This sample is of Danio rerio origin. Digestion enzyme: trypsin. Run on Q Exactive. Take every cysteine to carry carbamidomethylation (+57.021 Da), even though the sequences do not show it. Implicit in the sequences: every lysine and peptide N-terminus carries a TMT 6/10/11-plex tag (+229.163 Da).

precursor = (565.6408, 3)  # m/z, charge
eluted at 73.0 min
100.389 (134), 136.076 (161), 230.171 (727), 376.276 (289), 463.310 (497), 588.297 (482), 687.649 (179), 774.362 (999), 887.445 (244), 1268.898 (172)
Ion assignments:
376.276 → y1
463.310 → y2
588.297 → b3
774.362 → b5
887.445 → b6
230.171 → cleaved tag
Shortlist:
  GWDEGLLTMSK [99%]
Mods: only the fixed ones; Error: -6.4 ppm; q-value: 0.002; From protein: peptidylprolyl isomerase (fkbp3, Q503C0); Position in protein: 170-180; Order taken from the database: G1-D3, E4-G5, L7-M9